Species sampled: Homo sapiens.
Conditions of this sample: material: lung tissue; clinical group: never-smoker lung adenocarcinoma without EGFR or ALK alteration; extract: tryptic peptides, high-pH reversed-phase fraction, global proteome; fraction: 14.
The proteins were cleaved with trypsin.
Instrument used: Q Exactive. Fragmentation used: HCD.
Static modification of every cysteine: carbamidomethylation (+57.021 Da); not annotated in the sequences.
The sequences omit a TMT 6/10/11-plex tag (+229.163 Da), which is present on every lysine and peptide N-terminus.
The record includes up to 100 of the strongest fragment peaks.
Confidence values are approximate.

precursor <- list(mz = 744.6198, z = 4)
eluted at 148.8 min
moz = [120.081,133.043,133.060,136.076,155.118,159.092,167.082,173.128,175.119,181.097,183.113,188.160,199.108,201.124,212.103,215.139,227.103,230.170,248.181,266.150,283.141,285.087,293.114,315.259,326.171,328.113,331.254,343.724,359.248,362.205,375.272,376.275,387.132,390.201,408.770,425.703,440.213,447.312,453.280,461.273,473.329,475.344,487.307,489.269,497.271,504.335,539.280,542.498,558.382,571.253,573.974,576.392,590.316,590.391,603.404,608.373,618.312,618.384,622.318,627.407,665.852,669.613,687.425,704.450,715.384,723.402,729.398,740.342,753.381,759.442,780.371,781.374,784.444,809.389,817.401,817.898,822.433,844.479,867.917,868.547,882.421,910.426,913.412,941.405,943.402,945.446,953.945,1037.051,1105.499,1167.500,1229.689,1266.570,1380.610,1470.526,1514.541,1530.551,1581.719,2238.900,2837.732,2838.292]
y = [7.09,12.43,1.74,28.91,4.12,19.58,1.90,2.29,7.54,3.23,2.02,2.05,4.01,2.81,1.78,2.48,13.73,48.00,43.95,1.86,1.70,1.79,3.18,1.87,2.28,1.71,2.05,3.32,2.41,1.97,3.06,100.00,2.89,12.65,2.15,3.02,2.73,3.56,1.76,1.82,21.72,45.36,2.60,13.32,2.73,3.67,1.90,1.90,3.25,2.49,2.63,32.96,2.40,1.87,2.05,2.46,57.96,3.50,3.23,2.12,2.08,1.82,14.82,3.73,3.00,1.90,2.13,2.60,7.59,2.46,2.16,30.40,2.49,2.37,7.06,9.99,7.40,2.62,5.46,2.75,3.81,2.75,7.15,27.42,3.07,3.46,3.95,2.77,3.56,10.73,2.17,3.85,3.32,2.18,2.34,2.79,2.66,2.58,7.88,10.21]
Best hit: CVEYCPEVNVM[Oxidation]VTGSWDQTVK
Estimated probability: 90%
PTMs: oxidation on M11 | Precursor mass error: +7.4 ppm | Explained intensity: 67% | Backbone bonds with an ion: 12 of 20 | From protein: Mitotic checkpoint protein BUB3 (BUB3, O43684) | Protein positions: 101-121
Fragment assignments:
imm C(cam)	133.04
imm Y	136.08
imm W	159.09
internal VT-CO	173.13
internal VT-H2O	183.11
internal PE-CO	199.11
internal VT	201.12
internal PE	227.10
intact tag	230.17
internal EY	293.11
internal PEV	326.17
y4-H2O²⁺	343.72
y1-NH3	359.25
a1	362.21
y1	376.28
internal CPE	387.13
b1	390.20
internal PEVN	440.21
a2	461.27
y2	475.34
b2	489.27
internal PEVNV	539.28
y3-H2O	558.38
y3	576.39
a3	590.32
b3	618.31
y4-NH3	687.43
y4	704.45
a4	753.38
b4	781.37
a5	913.41
b5	941.41
b7	1167.50
b8	1266.57
b9	1380.61